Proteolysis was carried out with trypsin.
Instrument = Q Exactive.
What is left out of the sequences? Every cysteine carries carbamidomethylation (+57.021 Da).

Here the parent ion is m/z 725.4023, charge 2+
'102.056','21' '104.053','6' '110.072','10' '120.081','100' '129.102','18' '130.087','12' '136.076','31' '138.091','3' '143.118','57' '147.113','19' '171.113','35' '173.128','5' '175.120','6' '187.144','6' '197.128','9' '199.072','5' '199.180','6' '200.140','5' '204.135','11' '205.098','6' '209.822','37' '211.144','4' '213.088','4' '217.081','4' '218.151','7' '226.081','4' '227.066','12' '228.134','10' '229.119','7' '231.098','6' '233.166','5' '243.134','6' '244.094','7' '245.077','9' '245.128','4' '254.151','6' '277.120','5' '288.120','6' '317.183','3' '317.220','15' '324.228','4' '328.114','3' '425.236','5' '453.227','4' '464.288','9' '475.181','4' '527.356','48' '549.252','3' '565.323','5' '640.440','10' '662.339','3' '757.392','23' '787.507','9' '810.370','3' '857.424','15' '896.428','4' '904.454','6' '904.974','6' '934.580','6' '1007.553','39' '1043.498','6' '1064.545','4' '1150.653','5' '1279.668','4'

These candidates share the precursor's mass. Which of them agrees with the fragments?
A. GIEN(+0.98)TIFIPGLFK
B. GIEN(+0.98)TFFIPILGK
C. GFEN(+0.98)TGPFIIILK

Final answer: B, GIEN(+0.98)TFFIPILGK. Compare the matched b and y ions: 6 for A, 10 for B and 2 for C.

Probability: 0.98
Peak annotations: 120.081 F immonium, 143.118 a2, 527.356 y5, 171.113 b2, 102.056 E immonium, 147.113 y1, 129.102 y1-H2O, 317.220 y3, 130.087 y1-NH3, 227.066 EN(+0.98)-H2O internal, 204.135 y2, 640.440 y6, 787.507 y7, 245.077 EN(+0.98) internal, 934.580 y8, 243.134 IE internal, 199.072 N(+0.98)T-H2O internal, 1150.653 y10, 217.081 N(+0.98)T internal, 211.144 IP internal, 324.228 IPI internal, 810.370 b7